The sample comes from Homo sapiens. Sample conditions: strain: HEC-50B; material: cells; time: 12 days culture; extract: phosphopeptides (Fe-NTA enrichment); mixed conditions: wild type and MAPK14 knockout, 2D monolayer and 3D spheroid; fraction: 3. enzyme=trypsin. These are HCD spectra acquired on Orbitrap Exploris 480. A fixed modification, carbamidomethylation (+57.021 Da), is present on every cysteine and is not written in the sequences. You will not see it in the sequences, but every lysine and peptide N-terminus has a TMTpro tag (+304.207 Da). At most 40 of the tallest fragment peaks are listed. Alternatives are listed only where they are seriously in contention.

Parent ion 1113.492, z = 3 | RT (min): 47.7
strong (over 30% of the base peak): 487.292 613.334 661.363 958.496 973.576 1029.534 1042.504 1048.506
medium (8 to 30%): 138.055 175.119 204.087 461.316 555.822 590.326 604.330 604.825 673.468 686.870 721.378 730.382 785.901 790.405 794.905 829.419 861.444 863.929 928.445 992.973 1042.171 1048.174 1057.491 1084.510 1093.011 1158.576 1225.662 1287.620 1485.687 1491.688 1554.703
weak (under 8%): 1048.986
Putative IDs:
#1 RVIGQDHDFSES(ph)S(ph)EEEAPAEASSGALR [leaning]
#2 RVIGQDHDFS(ph)ESS(ph)EEEAPAEASSGALR [doubtful]
Protein match: Nuclear autoantigen Sp-100 (SP100, P23497)
Residues: 398-424
Taxon: Homo sapiens
Measured neutral mass: 3337.454 Da
Labelled peaks (top candidate): 175.119 [y1], 590.326 [y6], 661.363 [y7], 790.405 [y8], 861.444 [y9], 958.496 [y10], 1029.534 [y11], 1158.576 [y12], 1287.620 [y13], 461.316 [b1], 673.468 [b3], 973.576 [b6], 487.292 [b6²⁺], 555.822 [b7²⁺], 1225.662 [b8], 613.334 [b8²⁺], 686.870 [b9²⁺], 730.382 [b10²⁺], 794.905 [b11²⁺], 1485.687 [y15-H3PO4], 604.330 [b8-H2O²⁺], 604.825 [b8-NH3²⁺], 721.378 [b10-H2O²⁺], 785.901 [b11-H2O²⁺], 829.419 [b12-H3PO4²⁺]